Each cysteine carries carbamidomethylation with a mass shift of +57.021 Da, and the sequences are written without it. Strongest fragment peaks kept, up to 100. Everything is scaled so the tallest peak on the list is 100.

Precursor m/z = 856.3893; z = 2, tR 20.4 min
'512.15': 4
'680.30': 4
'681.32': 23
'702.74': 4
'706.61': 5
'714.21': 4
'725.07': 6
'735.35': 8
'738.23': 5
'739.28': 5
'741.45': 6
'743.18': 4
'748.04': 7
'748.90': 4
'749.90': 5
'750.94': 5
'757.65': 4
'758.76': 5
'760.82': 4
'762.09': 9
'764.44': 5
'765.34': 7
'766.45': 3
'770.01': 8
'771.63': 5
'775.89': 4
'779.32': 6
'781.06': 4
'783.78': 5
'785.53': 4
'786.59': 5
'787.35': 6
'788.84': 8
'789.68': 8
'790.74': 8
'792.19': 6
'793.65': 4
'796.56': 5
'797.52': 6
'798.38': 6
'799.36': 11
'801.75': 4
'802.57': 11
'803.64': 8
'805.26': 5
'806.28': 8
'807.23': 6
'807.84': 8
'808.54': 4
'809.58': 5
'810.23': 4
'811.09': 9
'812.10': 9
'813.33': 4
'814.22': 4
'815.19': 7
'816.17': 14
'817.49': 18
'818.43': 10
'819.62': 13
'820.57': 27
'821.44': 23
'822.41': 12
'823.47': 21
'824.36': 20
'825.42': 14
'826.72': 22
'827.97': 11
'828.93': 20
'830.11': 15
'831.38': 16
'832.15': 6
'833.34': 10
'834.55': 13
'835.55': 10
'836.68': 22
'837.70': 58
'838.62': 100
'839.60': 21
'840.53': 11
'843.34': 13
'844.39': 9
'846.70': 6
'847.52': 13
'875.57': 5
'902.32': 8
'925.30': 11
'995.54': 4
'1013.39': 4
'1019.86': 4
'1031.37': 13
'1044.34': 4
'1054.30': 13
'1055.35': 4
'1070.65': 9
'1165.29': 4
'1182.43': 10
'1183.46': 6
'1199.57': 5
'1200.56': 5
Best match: IESSLQEDEPENDAK(+8.01) (favoured)
Fragment annotation:
y6 681.32
prec-H2O++ 847.52
b9 1031.37
y9 1054.30
y8 925.30
y10 1182.43
y13++ 735.35
b8 902.32
y10 isotope 1183.46
b7 787.35
y9 isotope 1055.35
y7 810.23
b5-H2O 512.15
b9-H2O 1013.39

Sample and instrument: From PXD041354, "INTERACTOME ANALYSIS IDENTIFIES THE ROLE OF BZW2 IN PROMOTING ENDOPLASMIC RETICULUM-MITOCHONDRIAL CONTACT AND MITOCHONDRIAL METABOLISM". Organism: Homo sapiens. Sample conditions: strain: HEK293; material: cells; genotype: stable BZW2 expression; extract: anti-FLAG immunoprecipitation. Protease for the digest: trypsin. MS/MS on Orbitrap Fusion, fragmentation by CID. The fragment scans are low resolution (about ±0.5 m/z).